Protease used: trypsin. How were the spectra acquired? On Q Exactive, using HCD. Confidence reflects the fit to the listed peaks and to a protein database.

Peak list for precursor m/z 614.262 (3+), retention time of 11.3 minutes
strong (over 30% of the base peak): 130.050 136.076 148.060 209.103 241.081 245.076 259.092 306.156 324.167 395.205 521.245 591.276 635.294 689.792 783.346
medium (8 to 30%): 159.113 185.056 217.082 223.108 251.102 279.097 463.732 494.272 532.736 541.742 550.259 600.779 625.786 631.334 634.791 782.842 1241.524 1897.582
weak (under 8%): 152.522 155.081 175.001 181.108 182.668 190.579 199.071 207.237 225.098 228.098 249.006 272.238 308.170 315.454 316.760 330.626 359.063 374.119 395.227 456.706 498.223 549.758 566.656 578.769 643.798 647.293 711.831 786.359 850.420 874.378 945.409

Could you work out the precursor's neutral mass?
It is 1839.764 Da, since (m/z − 1.00728) × 3 gives that value.

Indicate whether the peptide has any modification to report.
Modifications to report: none.

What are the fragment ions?
148.060 y1 +E; 324.167 b3 +SVH; 395.205 b4 +A; 494.272 b5 +V; 631.334 b6 +H; 463.732 b9^2 +SHA; 521.245 b10^2 +D; 549.758 b11^2 +G; 643.798 b13^2 +TS; 782.842 b15^2 +YD; 130.050 y1-H2O; 259.092 y2-H2O; 374.119 y3-H2O; 306.156 b3-H2O; 591.276 b12-H2O^2; 634.791 b13-H2O^2; 159.113 a2; 181.108 internal HA-CO; 209.103 internal HA; 217.082 internal DE-CO; 223.108 internal SY-CO; 225.098 internal HS; 245.076 internal DE; 251.102 internal SY; 279.097 internal YD; 308.170 internal VHA; 136.076 immonium Y; 635.294 b13-H2O^2 M+1

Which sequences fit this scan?
SVHAVHSHADGTSYDEE
Match confidence: confident
Alternatives: none

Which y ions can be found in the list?
y1.

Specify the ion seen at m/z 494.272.
m/z 494.272 is identified as b5, representing the first 5 residues (SVHAV), charge 1+.

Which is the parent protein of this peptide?
Dolichyl-diphosphooligosaccharide--protein glycosyltransferase subunit WBP1 (WBP1, P33767), residues 266 to 282.